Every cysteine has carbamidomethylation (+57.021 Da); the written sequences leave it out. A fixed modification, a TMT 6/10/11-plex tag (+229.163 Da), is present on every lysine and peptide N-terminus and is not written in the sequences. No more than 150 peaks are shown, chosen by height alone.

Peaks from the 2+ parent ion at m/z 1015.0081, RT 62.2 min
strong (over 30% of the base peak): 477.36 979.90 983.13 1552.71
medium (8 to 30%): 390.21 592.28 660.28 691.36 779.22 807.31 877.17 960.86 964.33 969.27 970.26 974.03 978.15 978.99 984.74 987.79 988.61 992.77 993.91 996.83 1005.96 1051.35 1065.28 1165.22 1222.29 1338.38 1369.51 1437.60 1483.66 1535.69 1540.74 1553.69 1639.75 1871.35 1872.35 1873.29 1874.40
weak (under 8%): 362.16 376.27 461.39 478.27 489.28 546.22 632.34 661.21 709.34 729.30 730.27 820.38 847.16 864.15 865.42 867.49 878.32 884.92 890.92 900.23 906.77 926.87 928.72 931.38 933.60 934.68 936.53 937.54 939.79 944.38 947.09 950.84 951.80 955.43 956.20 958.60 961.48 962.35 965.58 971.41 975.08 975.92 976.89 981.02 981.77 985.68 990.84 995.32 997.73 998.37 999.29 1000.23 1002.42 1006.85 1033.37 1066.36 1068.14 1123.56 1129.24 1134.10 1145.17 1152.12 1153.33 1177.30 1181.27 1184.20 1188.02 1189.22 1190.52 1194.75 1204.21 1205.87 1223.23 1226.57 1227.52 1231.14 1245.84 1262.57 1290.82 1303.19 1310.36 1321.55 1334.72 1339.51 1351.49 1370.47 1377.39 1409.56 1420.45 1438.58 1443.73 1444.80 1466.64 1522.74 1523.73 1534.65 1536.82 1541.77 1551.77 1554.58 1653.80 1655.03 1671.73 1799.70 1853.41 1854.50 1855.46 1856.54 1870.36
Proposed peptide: CVGNFGNSSGEVDTK
Confidence: high, 99%
Calculated mass: 2027.9988 Da
Precursor mass error: +1.4 ppm
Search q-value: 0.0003
Source protein: CWF19-like protein 1 (CWF19L1, Q69YN2)
Location: 160-174
Precursor neutral mass: 2028.002 Da
Assigned peaks: 1552.71 [b13], 477.36 [y2], 1005.96 [p-H2O^2], 964.33 [y7], 1553.69 [b13 iso1], 1540.74 [y13], 1338.38 [b11], 691.36 [y4], 807.31 [b5], 660.28 [b4], 1051.35 [y8], 390.21 [b1], 1437.60 [b12], 1535.69 [b13-NH3], 877.17 [y6], 592.28 [y3], 1369.51 [y11], 779.22 [a5], 1639.75 [y14], 1065.28 [b8], 1483.66 [y12], 961.48 [b7-NH3], 376.27 [y1], 489.28 [b2], 1541.77 [y13 iso1], 362.16 [a1], 1536.82 [b13-NH3 iso1], 1653.80 [b14], 1534.65 [b13-H2O], 546.22 [b3], 1339.51 [b11 iso1], 632.34 [a4], 1321.55 [b11-NH3], 478.27 [y2 iso1], 1370.47 [y11 iso1], 1438.58 [b12 iso1], 661.21 [b4 iso1], 1466.64 [y12-NH3], 878.32 [y6 iso1], 820.38 [y5], 1066.36 [b8 iso1], 1522.74 [y13-H2O]

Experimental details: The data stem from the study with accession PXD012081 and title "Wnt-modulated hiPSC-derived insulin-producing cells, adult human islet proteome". The sample under study is from Homo sapiens. Conditions of this sample: run type: fraction series; material: hiPSC-derived pancreatic endocrine cells and adult pancreatic islets (mixed in TMT pool); extract: basic pH reversed-phase peptide fraction. The protein sample was treated with trypsin for digestion. Fragmentation was carried out by CID, with Orbitrap Fusion as the instrument. Fragment tolerance: 0.5 m/z.